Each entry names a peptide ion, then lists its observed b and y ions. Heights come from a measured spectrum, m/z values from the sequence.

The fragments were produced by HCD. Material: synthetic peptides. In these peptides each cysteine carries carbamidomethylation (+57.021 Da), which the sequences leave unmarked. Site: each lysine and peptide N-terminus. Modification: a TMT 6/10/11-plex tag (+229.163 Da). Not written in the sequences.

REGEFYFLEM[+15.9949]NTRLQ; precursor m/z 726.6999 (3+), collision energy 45
147.076	19	y1
193.639	4	b1^2
258.161	6	b2^2
260.160	12	y2
286.671	9	b3^2
351.193	100	b4^2
386.271	11	b1
416.262	15	y3
424.727	41	b5^2
506.258	46	b6^2
517.309	13	y4
572.335	7	b3
579.793	33	b7^2
631.352	21	y5
636.335	13	b8^2
700.856	10	b9^2
701.378	51	b4
848.446	28	b5
1011.510	21	b6
1158.578	7	b7

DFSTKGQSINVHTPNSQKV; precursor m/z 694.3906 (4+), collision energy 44
345.197	31	b1
451.269	4	y6^2
475.344	24	y2
492.266	9	b2
519.305	24	b5^2
547.816	12	b6^2
579.298	7	b3
603.403	7	y3
611.845	41	b7^2
625.344	2	b13^3
655.361	65	b8^2
680.345	2	b4
690.435	18	y4
711.903	26	b9^2
768.925	100	b10^2
804.478	20	y5
818.459	8	b11^2
901.530	32	y6
1002.578	2	y7
1094.625	4	b6
1222.683	2	b7

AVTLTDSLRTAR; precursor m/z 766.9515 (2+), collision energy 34
175.119	43	y1
246.156	9	y2
301.207	100	b1
347.204	18	y3
352.214	4	y6^2
400.276	61	b2
501.323	42	b3
503.305	3	y4
593.853	7	b9^2
614.407	26	b4
644.377	12	b10^2
679.896	14	b11^2
703.421	38	y6
715.455	14	b5
830.482	70	b6
917.514	21	b7
919.496	5	y8
1030.598	8	b8
1032.580	5	y9
1133.627	9	y10
1232.696	6	y11

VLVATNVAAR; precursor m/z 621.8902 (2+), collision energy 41
175.119	100	y1
246.156	9	y2
317.193	14	y3
329.239	76	b1
416.262	9	y4
442.323	59	b2
530.305	7	y5
541.391	50	b3
612.428	40	b4
631.352	9	y6
702.389	24	y7
713.476	25	b5
801.458	26	y8
827.519	40	b6
914.542	45	y9
926.587	7	b7
997.624	4	b8
1068.661	6	b9

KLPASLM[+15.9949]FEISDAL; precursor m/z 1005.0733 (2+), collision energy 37
132.102	3	y1
203.139	6	y2
318.166	1	y3
405.198	1	y4
587.428	44	b1
608.380	100	b7^2
681.915	33	b8^2
700.512	24	b2
746.436	60	b9^2
797.565	1	b3
802.978	4	b10^2
846.494	2	b11^2
868.602	10	b4
904.007	5	b12^2
955.634	14	b5
1068.718	13	b6
1215.754	4	b7
1491.865	2	b9

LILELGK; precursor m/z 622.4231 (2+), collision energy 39
343.254	100	b1
376.276	18	y1
433.297	47	y2
456.338	61	b2
546.381	40	y3
569.422	27	b3
675.424	30	y4
698.465	37	b4
788.508	37	y5
811.549	12	b5
868.570	4	b6
901.592	26	y6

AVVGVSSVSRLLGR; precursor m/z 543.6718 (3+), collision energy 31
175.119	50	y1
301.207	25	b1
400.276	25	b2
458.309	25	y4
556.366	100	b4
565.836	25	y11^2
586.353	25	b10^2
615.370	50	y12^2
655.434	50	b5
664.904	50	y13^2
699.438	25	b12^2
727.948	75	b13^2

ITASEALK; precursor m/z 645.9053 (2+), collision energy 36
343.254	82	b1
376.276	72	y1
444.302	41	b2
489.360	31	y2
515.339	32	b3
560.397	49	y3
602.371	20	b4
689.440	20	y4
731.414	46	b5
776.472	42	y5
802.451	52	b6
847.509	36	y6
915.535	34	b7
948.556	100	y7

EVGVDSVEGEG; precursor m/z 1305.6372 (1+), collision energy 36
359.213	94	b1
458.281	41	b2
515.303	64	b3
614.371	25	b4
729.398	100	b5
816.430	46	b6
915.498	12	b7
1044.541	10	b8
1101.562	4	b9
1230.605	3	b10

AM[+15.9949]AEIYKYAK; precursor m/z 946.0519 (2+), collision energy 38
301.207	86	b1
376.276	100	y1
447.313	55	y2
448.243	23	b2
519.280	8	b3
565.852	15	y5^2
610.376	80	y3
622.394	22	y6^2
641.367	15	b7^2
648.322	27	b4
686.916	8	y7^2
722.434	20	y8^2
761.406	9	b5
924.470	7	b6
967.634	42	y4
1130.697	57	y5
1243.781	27	y6
1372.824	18	y7
1443.861	26	y8

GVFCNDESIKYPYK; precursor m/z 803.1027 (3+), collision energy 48
287.192	100	b1
376.276	59	y1
386.260	98	b2
533.328	35	b3
539.339	19	y2
635.402	3	y6^2
636.392	49	y3
693.359	10	b4
799.455	10	y4
804.926	1	b10^2
807.402	7	b5
922.429	28	b6
1051.472	11	b7
1138.504	7	b8
1251.588	3	b9

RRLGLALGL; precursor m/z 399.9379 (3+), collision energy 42
132.102	100	y1
189.123	40	y2
193.639	1	b1^2
271.690	8	b2^2
328.232	4	b3^2
356.743	49	b4^2
386.271	7	b1
413.285	93	b5^2
448.803	47	b6^2
505.345	8	b7^2
533.856	2	b8^2
712.478	6	b4
825.562	10	b5
896.599	4	b6